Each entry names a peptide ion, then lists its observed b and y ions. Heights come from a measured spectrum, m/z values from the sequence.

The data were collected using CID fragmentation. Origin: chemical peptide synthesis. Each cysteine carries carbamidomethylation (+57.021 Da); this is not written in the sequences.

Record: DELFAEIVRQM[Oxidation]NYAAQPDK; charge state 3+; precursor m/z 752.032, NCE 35
244.129 ... 1 (y4++)
245.077 ... 10 (b2)
262.140 ... 1 (y2)
315.166 ... 1 (y6++)
358.161 ... 14 (b3)
359.193 ... 19 (y3)
396.698 ... 1 (y7++)
487.251 ... 5 (y4)
505.229 ... 9 (b4)
527.237 ... 3 (y9++)
537.285 ... 5 (b9++)
558.288 ... 8 (y5)
576.266 ... 7 (b5)
591.266 ... 8 (y10++)
601.314 ... 3 (b10++)
629.325 ... 22 (y6)
669.317 ... 57 (y11++)
674.832 ... 6 (b11++)
705.309 ... 9 (b6)
718.851 ... 42 (y12++)
731.853 ... 8 (b12++)
775.393 ... 25 (y13++)
792.389 ... 7 (y7)
813.385 ... 41 (b13++)
818.393 ... 11 (b7)
839.914 ... 47 (y14++)
848.904 ... 15 (b14++)
875.433 ... 100 (y15++)
884.422 ... 18 (b15++)
906.432 ... 7 (y8)
917.461 ... 14 (b8)
948.967 ... 93 (y16++)
996.978 ... 4 (b17++)
1005.509 ... 46 (y17++)
1053.467 ... 3 (y9)
1054.491 ... 6 (b18++)
1073.563 ... 5 (b9)
1181.526 ... 6 (y10)
1201.621 ... 2 (b10)
1337.627 ... 1 (y11)
1348.657 ... 1 (b11)
1462.699 ... 1 (b12)
1625.763 ... 1 (b13)
1696.800 ... 1 (b14)

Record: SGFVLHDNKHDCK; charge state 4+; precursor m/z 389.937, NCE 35
145.061 ... 6 (b2)
147.113 ... 1 (y1)
187.081 ... 1 (y4+++)
267.794 ... 1 (y6+++)
280.118 ... 8 (y4++)
292.129 ... 3 (b3)
307.143 ... 10 (y2)
321.174 ... 1 (b6++)
333.507 ... 1 (b9+++)
344.166 ... 1 (y5++)
351.823 ... 2 (y8+++)
378.687 ... 4 (b7++)
379.193 ... 1 (b10+++)
389.517 ... 1 (y9+++)
401.187 ... 5 (y6++)
417.535 ... 6 (b11+++)
422.540 ... 21 (y10+++)
458.701 ... 3 (y7++)
470.879 ... 1 (b12+++)
471.563 ... 100 (y11+++)
490.570 ... 67 (y12+++)
499.756 ... 2 (b9++)
504.282 ... 1 (b5)
527.230 ... 9 (y8++)
559.229 ... 3 (y4)
583.772 ... 8 (y9++)
633.306 ... 5 (y10++)
641.341 ... 1 (b6)
687.324 ... 1 (y5)
705.815 ... 1 (b12++)
735.351 ... 1 (y12++)
756.367 ... 1 (b7)
801.367 ... 1 (y6)
870.410 ... 1 (b8)
916.394 ... 1 (y7)

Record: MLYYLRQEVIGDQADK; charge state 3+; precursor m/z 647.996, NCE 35
245.132 ... 5 (b2)
262.140 ... 1 (y2)
288.635 ... 1 (y5++)
317.146 ... 1 (y6++)
333.177 ... 1 (y3)
373.688 ... 3 (y7++)
408.195 ... 3 (b3)
420.725 ... 1 (b6++)
423.222 ... 1 (y8++)
461.235 ... 1 (y4)
484.755 ... 1 (b7++)
487.743 ... 1 (y9++)
549.276 ... 11 (b8++)
551.772 ... 1 (y10++)
571.258 ... 1 (b4)
576.262 ... 3 (y5)
598.810 ... 31 (b9++)
629.823 ... 6 (y11++)
633.284 ... 22 (y6)
655.352 ... 2 (b10++)
684.343 ... 4 (b5)
686.365 ... 8 (y12++)
741.376 ... 1 (b12++)
746.368 ... 21 (y7)
767.897 ... 19 (y13++)
805.406 ... 1 (b13++)
840.444 ... 5 (b6)
840.924 ... 5 (b14++)
845.436 ... 4 (y8)
849.428 ... 100 (y14++)
898.438 ... 1 (b15++)
905.970 ... 7 (y15++)
968.502 ... 1 (b7)
974.479 ... 1 (y9)
1097.545 ... 2 (b8)
1102.537 ... 1 (y10)
1196.613 ... 4 (b9)
1309.697 ... 1 (b10)
1366.719 ... 1 (b11)

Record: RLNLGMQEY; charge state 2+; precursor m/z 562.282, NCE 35
182.081 ... 34 (y1)
249.163 ... 1 (b4++)
270.192 ... 7 (b2)
277.674 ... 1 (b5++)
311.124 ... 19 (y2)
343.194 ... 5 (b6++)
384.235 ... 25 (b3)
407.224 ... 13 (b7++)
439.182 ... 32 (y3)
471.745 ... 100 (b8++)
497.319 ... 43 (b4)
554.341 ... 26 (b5)
570.223 ... 3 (y4)
627.244 ... 17 (y5)
685.381 ... 89 (b6)
740.328 ... 17 (y6)
813.440 ... 91 (b7)
854.371 ... 7 (y7)
942.483 ... 94 (b8)
967.455 ... 1 (y8)

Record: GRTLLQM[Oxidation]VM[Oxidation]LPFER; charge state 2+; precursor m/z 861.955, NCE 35
304.162 ... 1 (y2)
315.178 ... 20 (b3)
428.262 ... 15 (b4)
451.230 ... 2 (y3)
454.239 ... 4 (y7++)
458.258 ... 3 (b8++)
541.346 ... 20 (b5)
548.283 ... 19 (y4)
588.317 ... 6 (b10++)
591.786 ... 4 (y9++)
636.844 ... 5 (b11++)
648.328 ... 6 (y10++)
661.367 ... 9 (y5)
669.404 ... 11 (b6)
704.870 ... 26 (y11++)
710.378 ... 13 (b12++)
755.394 ... 12 (y12++)
808.402 ... 31 (y6)
816.440 ... 40 (b7)
833.444 ... 54 (y13++)
907.471 ... 11 (y7)
915.508 ... 5 (b8)
1054.506 ... 80 (y8)
1062.543 ... 9 (b9)
1175.628 ... 13 (b10)
1182.565 ... 6 (y9)
1272.680 ... 5 (b11)
1295.649 ... 9 (y10)
1408.733 ... 100 (y11)
1419.749 ... 4 (b12)
1509.780 ... 3 (y12)
1548.791 ... 68 (b13)

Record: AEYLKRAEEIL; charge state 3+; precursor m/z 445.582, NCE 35
132.102 ... 28 (y1)
201.087 ... 13 (b2)
245.186 ... 4 (y2)
303.168 ... 1 (b5++)
364.150 ... 6 (b3)
374.229 ... 2 (y3)
381.219 ... 1 (b6++)
416.737 ... 4 (b7++)
477.234 ... 3 (b4)
481.259 ... 4 (b8++)
486.298 ... 4 (y8++)
545.780 ... 70 (b9++)
567.830 ... 100 (y9++)
602.322 ... 21 (b10++)
605.329 ... 1 (b5)
632.351 ... 5 (y10++)
730.409 ... 1 (y6)
761.430 ... 2 (b6)
832.468 ... 1 (b7)
961.510 ... 1 (b8)

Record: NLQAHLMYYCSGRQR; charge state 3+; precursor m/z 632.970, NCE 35
228.134 ... 3 (b2)
302.170 ... 1 (y5++)
303.178 ... 1 (y2)
339.190 ... 2 (b6++)
356.193 ... 4 (b3)
382.185 ... 1 (y6++)
404.710 ... 1 (b7++)
427.230 ... 2 (b4)
459.279 ... 1 (y3)
463.717 ... 1 (y7++)
486.242 ... 1 (b8++)
516.300 ... 1 (y4)
545.248 ... 5 (y8++)
564.289 ... 2 (b5)
567.774 ... 1 (b9++)
603.332 ... 2 (y5)
610.769 ... 9 (y9++)
667.311 ... 17 (y10++)
677.373 ... 2 (b6)
691.305 ... 1 (b11++)
735.840 ... 46 (y11++)
763.363 ... 1 (y6)
771.359 ... 73 (y12++)
797.866 ... 1 (b13++)
808.413 ... 1 (b7)
835.388 ... 100 (y13++)
861.896 ... 1 (b14++)
891.930 ... 1 (y14++)
926.426 ... 1 (y7)
971.477 ... 1 (b8)
1089.489 ... 1 (y8)
1134.540 ... 1 (b9)
1220.530 ... 1 (y9)
1294.571 ... 1 (b10)
1381.603 ... 1 (b11)

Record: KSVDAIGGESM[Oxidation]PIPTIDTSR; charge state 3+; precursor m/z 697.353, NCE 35
262.151 ... 1 (y2)
336.190 ... 1 (b7++)
363.199 ... 2 (y3)
395.209 ... 12 (y7++)
429.222 ... 1 (b9++)
430.230 ... 1 (b4)
451.751 ... 1 (y8++)
472.738 ... 1 (b10++)
478.226 ... 5 (y4)
500.277 ... 14 (y9++)
501.267 ... 2 (b5)
546.255 ... 13 (b11++)
591.310 ... 4 (y5)
594.782 ... 11 (b12++)
614.351 ... 6 (b6)
617.311 ... 3 (y11++)
651.324 ... 55 (b13++)
671.372 ... 1 (b7)
692.357 ... 1 (y6)
710.343 ... 2 (y13++)
728.394 ... 1 (b8)
738.854 ... 6 (y14++)
750.374 ... 1 (b15++)
789.410 ... 100 (y7)
795.396 ... 1 (y15++)
806.916 ... 2 (b16++)
857.436 ... 3 (b9)
864.430 ... 1 (b17++)
888.428 ... 1 (y17++)
902.494 ... 1 (y8)
914.953 ... 1 (b18++)
937.962 ... 1 (y18++)
944.468 ... 2 (b10)
958.469 ... 1 (b19++)
981.478 ... 1 (y19++)
999.547 ... 19 (y9)
1091.504 ... 8 (b11)
1146.582 ... 1 (y10)
1188.557 ... 1 (b12)
1301.641 ... 5 (b13)
1362.657 ... 1 (y12)

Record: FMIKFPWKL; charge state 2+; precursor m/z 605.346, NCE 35
260.197 ... 15 (y2)
272.168 ... 2 (y4++)
279.116 ... 41 (b2)
334.185 ... 2 (b5++)
392.200 ... 15 (b3)
409.750 ... 2 (y6++)
446.276 ... 24 (y3)
466.292 ... 27 (y7++)
520.295 ... 17 (b4)
531.812 ... 15 (y8++)
539.799 ... 100 (b8++)
543.329 ... 30 (y4)
667.364 ... 24 (b5)
690.397 ... 46 (y5)
764.416 ... 4 (b6)
818.492 ... 44 (y6)
931.576 ... 59 (y7)
950.496 ... 57 (b7)
1062.617 ... 2 (y8)
1078.591 ... 3 (b8)

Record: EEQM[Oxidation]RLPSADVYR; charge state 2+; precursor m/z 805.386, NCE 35
259.092 ... 1 (b2)
338.182 ... 4 (y2)
387.151 ... 1 (b3)
402.189 ... 2 (b6++)
404.203 ... 1 (y7++)
437.251 ... 100 (y3)
450.716 ... 1 (b7++)
460.745 ... 1 (y8++)
494.232 ... 1 (b8++)
529.750 ... 1 (b9++)
534.186 ... 2 (b4)
538.796 ... 3 (y9++)
552.278 ... 8 (y4)
587.264 ... 1 (b10++)
612.314 ... 3 (y10++)
623.315 ... 3 (y5)
636.798 ... 2 (b11++)
676.343 ... 36 (y11++)
690.288 ... 10 (b5)
710.347 ... 4 (y6)
718.330 ... 3 (b12++)
740.864 ... 56 (y12++)
807.400 ... 12 (y7)
900.424 ... 1 (b7)
920.484 ... 20 (y8)
987.456 ... 3 (b8)
1058.494 ... 3 (b9)
1076.585 ... 2 (y9)
1173.521 ... 74 (b10)
1223.620 ... 1 (y10)
1272.589 ... 6 (b11)
1351.679 ... 1 (y11)
1435.652 ... 10 (b12)
1480.721 ... 1 (y12)

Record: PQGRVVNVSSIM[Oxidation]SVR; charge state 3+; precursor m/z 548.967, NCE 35
175.119 ... 7 (y1)
181.113 ... 1 (y3++)
220.124 ... 4 (b4++)
226.119 ... 17 (b2)
269.658 ... 4 (b5++)
274.187 ... 5 (y2)
283.140 ... 3 (b3)
311.173 ... 15 (y5++)
319.193 ... 8 (b6++)
354.689 ... 6 (y6++)
361.219 ... 21 (y3)
376.214 ... 90 (b7++)
398.205 ... 12 (y7++)
425.748 ... 77 (b8++)
439.241 ... 4 (b4)
447.739 ... 6 (y8++)
469.264 ... 33 (b9++)
508.255 ... 46 (y4)
512.780 ... 30 (b10++)
538.310 ... 48 (b5)
554.295 ... 1 (y10++)
569.322 ... 6 (b11++)
603.829 ... 2 (y11++)
621.339 ... 32 (y5)
637.378 ... 60 (b6)
642.840 ... 5 (b12++)
686.356 ... 8 (b13++)
708.371 ... 81 (y6)
710.390 ... 95 (y13++)
735.890 ... 5 (b14++)
751.421 ... 33 (b7)
774.420 ... 53 (y14++)
795.403 ... 100 (y7)
850.489 ... 28 (b8)
894.471 ... 13 (y8)
937.521 ... 7 (b9)
1008.514 ... 6 (y9)
1024.553 ... 4 (b10)
1107.583 ... 1 (y10)
1137.637 ... 1 (b11)
1206.651 ... 1 (y11)
1284.673 ... 1 (b12)

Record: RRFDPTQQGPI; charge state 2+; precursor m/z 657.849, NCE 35
229.155 ... 4 (y2)
286.176 ... 2 (y3)
313.210 ... 12 (b2)
387.206 ... 1 (b6++)
414.235 ... 4 (y4)
451.236 ... 2 (b7++)
460.278 ... 4 (b3)
515.265 ... 6 (b8++)
542.293 ... 3 (y5)
543.776 ... 7 (b9++)
575.305 ... 100 (b4)
592.302 ... 3 (b10++)
643.341 ... 1 (y6)
672.358 ... 1 (b5)
740.394 ... 91 (y7)
773.405 ... 1 (b6)
855.421 ... 1 (y8)
901.464 ... 1 (b7)
1002.489 ... 1 (y9)
1029.522 ... 1 (b8)
1086.544 ... 1 (b9)
1158.590 ... 1 (y10)
1183.597 ... 1 (b10)

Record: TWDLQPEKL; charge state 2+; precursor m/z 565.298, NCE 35
260.197 ... 31 (y2)
288.134 ... 38 (b2)
364.221 ... 1 (y6++)
389.239 ... 3 (y3)
403.161 ... 27 (b3)
421.735 ... 1 (y7++)
486.292 ... 100 (y4)
499.751 ... 15 (b8++)
514.774 ... 6 (y8++)
516.245 ... 17 (b4)
614.351 ... 11 (y5)
644.304 ... 50 (b5)
727.435 ... 17 (y6)
741.357 ... 2 (b6)
842.462 ... 92 (y7)
870.399 ... 15 (b7)
998.494 ... 5 (b8)
1028.541 ... 1 (y8)